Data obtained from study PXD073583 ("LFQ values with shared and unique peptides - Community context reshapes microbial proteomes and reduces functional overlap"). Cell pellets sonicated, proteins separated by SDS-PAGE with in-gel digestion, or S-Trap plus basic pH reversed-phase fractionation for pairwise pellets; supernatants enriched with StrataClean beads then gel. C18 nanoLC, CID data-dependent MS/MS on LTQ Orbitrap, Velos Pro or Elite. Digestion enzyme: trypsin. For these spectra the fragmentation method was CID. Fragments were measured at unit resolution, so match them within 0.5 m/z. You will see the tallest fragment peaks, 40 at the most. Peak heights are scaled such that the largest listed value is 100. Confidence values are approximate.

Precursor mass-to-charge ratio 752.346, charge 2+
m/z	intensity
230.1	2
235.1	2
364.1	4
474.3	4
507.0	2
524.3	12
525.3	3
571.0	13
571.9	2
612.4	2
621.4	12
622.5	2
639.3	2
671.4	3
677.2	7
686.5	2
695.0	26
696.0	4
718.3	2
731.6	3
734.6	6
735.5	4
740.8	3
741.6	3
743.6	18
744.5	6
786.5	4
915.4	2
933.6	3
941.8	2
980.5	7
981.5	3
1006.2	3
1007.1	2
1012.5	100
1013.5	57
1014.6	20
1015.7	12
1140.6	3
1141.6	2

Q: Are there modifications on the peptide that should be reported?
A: Modifications to report: none.

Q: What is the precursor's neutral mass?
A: Multiplying (m/z − 1.00728) by 2 gives a neutral mass of 1502.677 Da.

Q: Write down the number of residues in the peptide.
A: Number of residues: 11.

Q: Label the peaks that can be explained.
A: 524.3: y3, 639.3: y4, 786.5: y5, 915.4: y6, 1012.5: y7, 1140.6: y8, 571.0: y8^2, 695.0: y10^2, 364.1: b3, 718.3: b6, 980.5: b8, 612.4: y9-H2O^2, 474.3: b4-H2O, 235.1: a2, 621.4: y9^2 or y4-H2O, 743.6: precursor-H2O^2, 525.3: y3 iso1, 981.5: b8 iso1, 1013.5: y7 iso1, 1141.6: y8 iso1

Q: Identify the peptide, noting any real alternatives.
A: DFTKPEFDYWR
Est. probability: 0.99

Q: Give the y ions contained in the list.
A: y3, y4, y5, y6, y7, y8 and y10.